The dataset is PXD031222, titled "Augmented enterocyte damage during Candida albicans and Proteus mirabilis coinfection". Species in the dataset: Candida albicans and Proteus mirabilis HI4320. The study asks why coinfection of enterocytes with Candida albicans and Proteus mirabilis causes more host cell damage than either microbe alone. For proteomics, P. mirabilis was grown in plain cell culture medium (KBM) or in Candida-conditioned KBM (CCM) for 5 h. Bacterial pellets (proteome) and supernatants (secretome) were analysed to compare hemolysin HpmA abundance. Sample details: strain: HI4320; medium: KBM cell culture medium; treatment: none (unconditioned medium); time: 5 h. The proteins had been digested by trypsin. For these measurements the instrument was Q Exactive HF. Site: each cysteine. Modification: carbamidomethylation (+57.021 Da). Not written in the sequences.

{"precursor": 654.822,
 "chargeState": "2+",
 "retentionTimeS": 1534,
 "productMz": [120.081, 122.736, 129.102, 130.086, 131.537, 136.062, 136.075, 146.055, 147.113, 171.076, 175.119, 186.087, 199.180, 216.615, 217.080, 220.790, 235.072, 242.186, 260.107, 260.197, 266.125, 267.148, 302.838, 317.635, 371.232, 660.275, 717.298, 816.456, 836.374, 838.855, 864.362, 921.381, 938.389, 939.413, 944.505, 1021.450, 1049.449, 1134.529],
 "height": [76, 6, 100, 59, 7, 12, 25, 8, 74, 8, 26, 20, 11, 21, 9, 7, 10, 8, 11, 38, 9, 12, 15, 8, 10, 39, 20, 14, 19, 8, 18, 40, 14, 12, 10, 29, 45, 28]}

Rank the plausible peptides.
VCREDGFGQLK
Posterior probability: 99%
Next best: none

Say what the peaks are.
[(120.081, "immonium F"), (129.102, "y1-H2O"), (130.086, "y1-NH3"), (147.113, "y1"), (186.087, "internal GQ"), (242.186, "y2-H2O"), (260.107, "b2"), (260.197, "y2"), (371.232, "y3-NH3"), (660.275, "b5"), (717.298, "b6"), (836.374, "a7"), (864.362, "b7"), (921.381, "b8"), (1021.450, "a9"), (1049.449, "b9")]

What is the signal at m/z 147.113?
At m/z 147.113 the ion is y1, which denotes the last residue (K), charge 1+.

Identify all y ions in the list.
y1 and y2.

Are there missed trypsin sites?
Yes, 1: after R3.

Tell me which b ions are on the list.
b2, b5, b6, b7, b8 and b9.